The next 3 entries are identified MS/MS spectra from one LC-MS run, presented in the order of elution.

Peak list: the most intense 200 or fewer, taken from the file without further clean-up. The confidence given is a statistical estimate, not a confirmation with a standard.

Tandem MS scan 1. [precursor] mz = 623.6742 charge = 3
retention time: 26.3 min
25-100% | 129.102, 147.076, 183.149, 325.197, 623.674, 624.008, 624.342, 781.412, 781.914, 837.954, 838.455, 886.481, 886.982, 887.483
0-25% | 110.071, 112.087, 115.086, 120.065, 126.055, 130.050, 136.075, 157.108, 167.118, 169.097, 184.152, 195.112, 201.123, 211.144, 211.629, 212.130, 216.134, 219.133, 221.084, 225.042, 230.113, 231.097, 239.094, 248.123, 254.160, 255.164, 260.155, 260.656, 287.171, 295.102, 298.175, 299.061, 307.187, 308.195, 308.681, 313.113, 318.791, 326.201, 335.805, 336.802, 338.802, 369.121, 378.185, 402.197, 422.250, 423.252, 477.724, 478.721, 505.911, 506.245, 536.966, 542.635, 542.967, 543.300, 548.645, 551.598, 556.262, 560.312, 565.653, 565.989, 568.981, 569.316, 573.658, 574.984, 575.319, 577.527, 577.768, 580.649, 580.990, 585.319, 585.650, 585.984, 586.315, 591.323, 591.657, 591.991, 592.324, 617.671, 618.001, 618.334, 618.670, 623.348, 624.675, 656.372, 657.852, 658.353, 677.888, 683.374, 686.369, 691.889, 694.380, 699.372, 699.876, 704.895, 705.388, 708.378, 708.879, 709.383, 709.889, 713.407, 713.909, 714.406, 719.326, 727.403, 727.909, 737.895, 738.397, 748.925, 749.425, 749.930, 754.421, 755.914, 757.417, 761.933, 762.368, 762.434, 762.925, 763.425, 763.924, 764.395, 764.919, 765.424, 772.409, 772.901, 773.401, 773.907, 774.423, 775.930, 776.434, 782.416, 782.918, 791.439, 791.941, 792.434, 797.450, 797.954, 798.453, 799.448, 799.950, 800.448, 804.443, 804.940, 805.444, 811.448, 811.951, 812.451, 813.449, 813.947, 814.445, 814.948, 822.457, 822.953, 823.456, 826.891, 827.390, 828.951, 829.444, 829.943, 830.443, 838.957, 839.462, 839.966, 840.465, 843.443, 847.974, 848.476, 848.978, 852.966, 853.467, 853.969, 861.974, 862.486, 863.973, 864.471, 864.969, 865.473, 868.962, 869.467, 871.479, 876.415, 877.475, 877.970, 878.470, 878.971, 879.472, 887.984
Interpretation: PPISGGGYRARPAKAAATQ [99%]
Intensity explained: 64%
Peak assignments:
886.481: y18^2
886.982: y18^2 M+1
887.483: y18^2 M+2
624.008: prec^3 M+1
623.674: prec^3
781.412: y16^2
325.197: internal-ARP
781.914: y16^2 M+1
837.954: y17^2
624.342: prec^3 M+2
147.076: y1
183.149: internal-PI-CO
838.455: y17^2 M+1
591.323: y18^3
591.657: y18^3 M+1
877.970: y18-NH3^2
878.470: y18-NH3^2 M+1
254.160: internal-RP
130.050: y1-NH3
887.984: y18^2 M+3
782.416: y16^2 M+2
248.123: y2
772.901: y16-NH3^2
838.957: y17^2 M+2
618.001: prec-NH3^3
591.991: y18^3 M+2
618.334: prec-NH3^3 M+1
773.401: y16-NH3^2 M+1
877.475: y18-H2O^2
624.675: prec^3 M+3
829.444: y17-NH3^2
853.467: b18-NH3^2
878.971: y18-NH3^2 M+2
211.144: internal-PI
811.448: b17^2
852.966: b18-H2O^2
811.951: b17^2 M+1
737.895: y15^2
195.112: b2
738.397: y15^2 M+1
136.075: immonium Y
617.671: prec-H2O^3
839.462: y17^2 M+3
853.969: b18-NH3^2 M+1
326.201: internal-ARP M+1
772.409: y16-H2O^2
829.943: y17-NH3^2 M+1
618.670: prec-NH3^3 M+2
592.324: y18^3 M+3
773.907: y16-NH3^2 M+2
776.434: b16^2 M+1
167.118: a2
861.974: b18^2
775.930: b16^2
782.918: y16^2 M+3
828.951: y17-H2O^2
812.451: b17^2 M+2
231.097: y2-NH3
308.195: b3
757.417: y8
830.443: y17-NH3^2 M+2
230.113: y2-H2O
879.472: y18-NH3^2 M+3
169.097: internal-PA
704.895: b14^2
184.152: internal-PI-CO M+1
255.164: internal-RP M+1
201.123: internal-IS
298.175: internal-PIS
112.087: immonium R-NH3

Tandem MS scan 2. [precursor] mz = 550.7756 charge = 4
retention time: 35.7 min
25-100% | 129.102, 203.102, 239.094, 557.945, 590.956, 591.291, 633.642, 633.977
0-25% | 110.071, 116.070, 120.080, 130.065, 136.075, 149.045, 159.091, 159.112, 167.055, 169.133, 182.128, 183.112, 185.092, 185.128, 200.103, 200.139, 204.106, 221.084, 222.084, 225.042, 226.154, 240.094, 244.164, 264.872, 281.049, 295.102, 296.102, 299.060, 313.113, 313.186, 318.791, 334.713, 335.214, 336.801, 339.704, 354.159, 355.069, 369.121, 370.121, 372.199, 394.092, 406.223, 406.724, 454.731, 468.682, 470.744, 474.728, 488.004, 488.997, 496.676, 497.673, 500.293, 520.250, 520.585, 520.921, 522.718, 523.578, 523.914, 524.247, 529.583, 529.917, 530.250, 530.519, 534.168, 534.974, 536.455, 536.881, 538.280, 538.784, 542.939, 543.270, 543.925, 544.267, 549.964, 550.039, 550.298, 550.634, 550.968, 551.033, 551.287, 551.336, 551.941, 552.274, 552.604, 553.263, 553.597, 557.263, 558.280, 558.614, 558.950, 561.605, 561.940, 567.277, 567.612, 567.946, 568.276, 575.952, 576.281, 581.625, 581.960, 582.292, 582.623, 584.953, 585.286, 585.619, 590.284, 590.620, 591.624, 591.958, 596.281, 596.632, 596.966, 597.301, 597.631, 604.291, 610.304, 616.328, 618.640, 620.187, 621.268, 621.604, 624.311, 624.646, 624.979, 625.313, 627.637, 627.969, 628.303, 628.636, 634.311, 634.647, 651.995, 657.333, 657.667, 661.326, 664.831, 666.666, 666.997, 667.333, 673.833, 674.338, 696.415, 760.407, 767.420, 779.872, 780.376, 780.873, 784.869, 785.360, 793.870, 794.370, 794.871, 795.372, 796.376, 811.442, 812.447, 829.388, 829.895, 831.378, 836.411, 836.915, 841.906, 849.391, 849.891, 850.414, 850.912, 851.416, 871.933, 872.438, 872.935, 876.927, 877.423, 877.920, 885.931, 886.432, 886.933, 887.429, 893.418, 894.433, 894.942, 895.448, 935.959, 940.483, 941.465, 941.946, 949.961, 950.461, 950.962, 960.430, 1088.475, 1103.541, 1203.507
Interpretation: NTRKPVDEYKDCHLAQVPS [99%]
Intensity explained: 51%
Peak assignments:
203.102: y2
590.956: b15^3
633.642: b16^3
633.977: b16^3 M+1
591.291: b15^3 M+1
567.612: b14^3 M+1
567.277: b14^3
885.931: b15^2
793.870: b13^2
591.624: b15^3 M+2
886.432: b15^2 M+1
634.311: b16^3 M+2
529.583: b13^3
794.370: b13^2 M+1
110.071: immonium H
567.946: b14^3 M+2
886.933: b15^2 M+2
529.917: b13^3 M+1
811.442: b7
136.075: immonium Y
850.414: b14^2
204.106: y2 M+1
949.961: b16^2
406.223: b7^2
950.461: b16^2 M+1
591.958: b15^3 M+3
185.092: y2-H2O
850.912: b14^2 M+1
500.293: b4
794.871: b13^2 M+2
530.250: b13^3 M+2
940.483: b8
851.416: b14^2 M+2
836.411: y8-H2O
200.103: internal-AQ
696.415: b6
634.647: b16^3 M+3
877.423: b15-NH3^2
666.666: b17^3
950.962: b16^2 M+2
812.447: b7 M+1
666.997: b17^3 M+1
785.360: b13-NH3^2
543.270: b9-H2O^2
673.833: b11^2
470.744: b8^2
667.333: b17^3 M+2
372.199: b3
568.276: b14^3 M+3
876.927: b15-H2O^2
185.128: internal-LA
616.328: b10^2
1103.541: b9
877.920: b15-NH3^2 M+1
664.831: b11-H2O^2
784.869: b13-H2O^2
406.724: b7^2 M+1
674.338: b11^2 M+1
610.304: y16^3
795.372: b13^2 M+3
313.186: internal-LAQ
841.906: b14-NH3^2
339.704: b6-H2O^2
226.154: internal-KP
354.159: internal-CHL
887.429: b15^2 M+3

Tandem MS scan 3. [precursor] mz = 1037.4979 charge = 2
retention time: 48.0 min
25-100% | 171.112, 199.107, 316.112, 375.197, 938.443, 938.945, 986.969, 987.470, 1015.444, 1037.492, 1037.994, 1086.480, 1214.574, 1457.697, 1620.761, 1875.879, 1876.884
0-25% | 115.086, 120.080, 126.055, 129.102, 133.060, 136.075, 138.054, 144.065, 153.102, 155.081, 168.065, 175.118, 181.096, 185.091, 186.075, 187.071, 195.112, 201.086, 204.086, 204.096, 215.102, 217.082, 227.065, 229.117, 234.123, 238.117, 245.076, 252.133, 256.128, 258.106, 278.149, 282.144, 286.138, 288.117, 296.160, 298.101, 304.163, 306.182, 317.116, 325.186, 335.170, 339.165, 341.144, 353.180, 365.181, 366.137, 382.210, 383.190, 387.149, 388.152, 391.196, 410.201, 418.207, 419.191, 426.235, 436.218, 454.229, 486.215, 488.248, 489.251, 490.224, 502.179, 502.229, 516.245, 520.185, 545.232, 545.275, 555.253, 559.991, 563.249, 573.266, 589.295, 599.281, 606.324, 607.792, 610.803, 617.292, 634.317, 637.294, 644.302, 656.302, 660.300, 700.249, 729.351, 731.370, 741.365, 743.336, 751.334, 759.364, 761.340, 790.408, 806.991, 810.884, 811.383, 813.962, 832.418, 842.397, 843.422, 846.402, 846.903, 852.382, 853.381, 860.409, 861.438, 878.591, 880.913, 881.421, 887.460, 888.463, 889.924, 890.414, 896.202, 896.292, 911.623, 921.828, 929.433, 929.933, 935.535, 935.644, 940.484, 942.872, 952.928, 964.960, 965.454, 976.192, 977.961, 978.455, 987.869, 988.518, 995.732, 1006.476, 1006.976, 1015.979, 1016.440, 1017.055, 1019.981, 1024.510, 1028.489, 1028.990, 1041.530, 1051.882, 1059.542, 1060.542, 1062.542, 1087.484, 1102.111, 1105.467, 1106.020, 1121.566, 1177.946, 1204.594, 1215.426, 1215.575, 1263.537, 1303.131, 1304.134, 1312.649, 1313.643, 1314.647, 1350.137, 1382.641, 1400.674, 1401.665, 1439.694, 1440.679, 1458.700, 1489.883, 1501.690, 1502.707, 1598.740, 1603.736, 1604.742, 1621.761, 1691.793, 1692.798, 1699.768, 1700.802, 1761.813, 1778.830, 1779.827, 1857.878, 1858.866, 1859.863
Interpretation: TPPSAYGSVKAYTNFDAER [99%]
Intensity explained: 80%
Peak assignments:
986.969: y18^2
987.470: y18^2 M+1
1037.492: prec^2
171.112: a2
1875.879: y17
1037.994: prec^2 M+1
1457.697: y13
1086.480: y9
1214.574: y10
1876.884: y17 M+1
316.112: internal-DAE
375.197: y3
1620.761: y14
938.443: y17^2
938.945: y17^2 M+1
1015.444: y8
199.107: b2
1458.700: y13 M+1
1621.761: y14 M+1
1313.643: y11
1400.674: y12
1215.575: y10 M+1
1028.990: prec-NH3^2
1778.830: y16
175.118: y1
1087.484: y9 M+1
852.382: y7
436.218: b5-H2O
278.149: b3-H2O
1779.827: y16 M+1
1691.793: y15
1028.489: prec-H2O^2
353.180: internal-PPSA
599.281: b6-H2O
454.229: b5
977.961: y18-H2O^2
978.455: y18-H2O^2 M+1
842.397: b9-H2O
1401.665: y12 M+1
1314.647: y11 M+1
1016.440: y8 M+1
810.884: y14^2
516.245: internal-PPSAY
1858.866: y17-H2O M+1
282.144: internal-PPS
317.116: internal-DAE M+1
751.334: y6
846.402: y15^2
617.292: b6
1857.878: y17-H2O
256.128: internal-PSA
1059.542: b11
296.160: b3
1692.798: y15 M+1
860.409: b9
573.266: internal-PPSAYG
761.340: b8
743.336: b8-H2O
656.302: b7-H2O
365.181: b4-H2O
846.903: y15^2 M+1
383.190: b4
238.117: internal-PSA-H2O
589.295: a6
811.383: y14^2 M+1
637.294: y5
490.224: y4
187.071: internal-DA
1060.542: b11 M+1
1439.694: y13-H2O
136.075: immonium Y
185.091: internal-PS
181.096: b2-H2O
853.381: y7 M+1
195.112: internal-PP
729.351: y13^2
298.101: internal-DAE-H2O
419.191: internal-PSAY
1041.530: b11-H2O
1603.736: y14-NH3
1440.679: y13-NH3
201.086: internal-AE
1761.813: y16-NH3
607.792: y10^2
1859.863: y17-H2O M+2
881.421: y16-H2O^2 M+1
889.924: y16^2
929.933: y17-H2O^2 M+1
426.235: a5
880.913: y16-H2O^2
929.433: y17-H2O^2
304.163: y2
120.080: immonium F
1604.742: y14-NH3 M+1
832.418: a9
1204.594: b12-H2O

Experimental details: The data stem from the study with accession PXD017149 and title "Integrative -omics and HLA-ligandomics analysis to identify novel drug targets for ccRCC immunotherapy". Source organism: Homo sapiens. HLA ligandomics of clear cell renal cell carcinoma tumors, paired non-tumor kidney tissue and benign tissues was used to find tumor-exclusive HLA-presented peptides. These were intersected with ccRCC-enriched pathway genes from transcriptomics to propose immunotherapy targets. HLA class I (W6/32) and class II (Tü39, L243) peptide complexes immunoaffinity purified from tissue; peptides analysed by reversed-phase nanoLC-MS/MS on LTQ Orbitrap, five technical replicates per sample; Proteome Discoverer search, unspecific cleavage, 5% FDR. Sample conditions: material: tumor tissue; clinical group: clear cell renal cell carcinoma; extract: HLA class II peptides (Tü39 and L243 immunoprecipitation). A protease was not used on the sample before the peptides were measured. MS instrument: LTQ Orbitrap | fragmentation: HCD.